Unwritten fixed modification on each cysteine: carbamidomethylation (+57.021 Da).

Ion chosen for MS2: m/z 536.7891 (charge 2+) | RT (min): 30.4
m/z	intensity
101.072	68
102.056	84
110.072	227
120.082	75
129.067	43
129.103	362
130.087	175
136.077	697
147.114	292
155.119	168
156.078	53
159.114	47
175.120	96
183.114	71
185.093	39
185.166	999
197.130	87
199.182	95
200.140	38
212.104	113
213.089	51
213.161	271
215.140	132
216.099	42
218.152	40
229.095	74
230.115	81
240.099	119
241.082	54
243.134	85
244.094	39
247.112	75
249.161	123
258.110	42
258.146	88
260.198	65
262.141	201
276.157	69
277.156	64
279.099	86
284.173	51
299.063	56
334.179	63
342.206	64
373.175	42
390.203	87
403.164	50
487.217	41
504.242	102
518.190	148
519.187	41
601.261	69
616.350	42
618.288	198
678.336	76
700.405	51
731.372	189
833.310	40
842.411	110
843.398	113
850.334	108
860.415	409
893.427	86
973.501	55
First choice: VIEINNNEK (very strong, 99%)
Chemical formula: C45H77N13O17
Monoisotopic mass: 1071.5560 Da
Error: +7.1 ppm
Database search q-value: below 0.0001
Protein match: SUN domain-containing protein (CAALFM_C402400CA, Q5AF43)
Taxon: Candida albicans
Precursor neutral mass: 1071.564 Da
Fragment annotation: a2 at 185.166, y7 at 860.415, y1-18 at 129.103, y1 at 147.114, b2 at 213.161, y5 at 618.288, y6 at 731.372, y1-17 at 130.087, int IE-28 at 215.140, y7-17 at 843.398, y7-18 at 842.411, y4 at 504.242, y2-18 at 258.146, y3 at 390.203, int IE at 243.134, immonium E at 102.056, int NN at 229.095, y5-17 at 601.261, y2 at 276.157, b3 at 342.206, y8 at 973.501, int NE-28 at 216.099, y3-17 at 373.175, y4-17 at 487.217, int NE at 244.094

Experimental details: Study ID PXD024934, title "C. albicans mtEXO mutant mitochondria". Sample from Candida albicans. Sample details: material: isolated mitochondria; extract: FASP trypsin digest. The enzyme used for digestion was trypsin. Peptides were fragmented with HCD and the spectra were recorded on LTQ Orbitrap Elite.